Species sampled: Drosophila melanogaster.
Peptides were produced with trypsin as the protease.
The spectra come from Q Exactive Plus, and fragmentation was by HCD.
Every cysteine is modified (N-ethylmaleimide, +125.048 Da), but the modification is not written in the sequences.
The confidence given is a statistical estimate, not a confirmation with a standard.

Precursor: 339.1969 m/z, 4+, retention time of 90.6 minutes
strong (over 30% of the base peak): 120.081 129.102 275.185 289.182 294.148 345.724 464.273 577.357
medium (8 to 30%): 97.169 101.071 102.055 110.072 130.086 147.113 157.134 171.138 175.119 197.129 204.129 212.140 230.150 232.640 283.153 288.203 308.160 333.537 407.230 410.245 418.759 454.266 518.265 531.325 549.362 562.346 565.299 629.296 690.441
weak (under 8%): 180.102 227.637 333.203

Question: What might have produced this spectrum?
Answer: RIHGILEQIM(ox)K
Match probability: 99%

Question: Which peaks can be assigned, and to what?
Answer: 101.071 (immonium Q); 102.055 (immonium E); 110.072 (immonium H); 129.102 (y1-H2O); 130.086 (y1-NH3); 147.113 (y1); 204.129 (b3++); 230.150 (y2-CH4SO); 232.640 (b4++); 289.182 (b5++); 294.148 (y2); 345.724 (b6++); 407.230 (y3); 410.245 (b7++); 464.273 (b4); 518.265 (y4-NH3); 549.362 (a5); 577.357 (b5); 690.441 (b6)

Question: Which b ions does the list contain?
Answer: b3, b4, b5, b6 and b7.

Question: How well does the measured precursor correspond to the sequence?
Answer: Error in ppm: -1.0 (calculated m/z 339.1972).

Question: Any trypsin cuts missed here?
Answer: 1, located after R1.

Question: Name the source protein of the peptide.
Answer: Secretory 24CD, isoform C (Sec24CD, M9PC99), residues 1130 to 1140.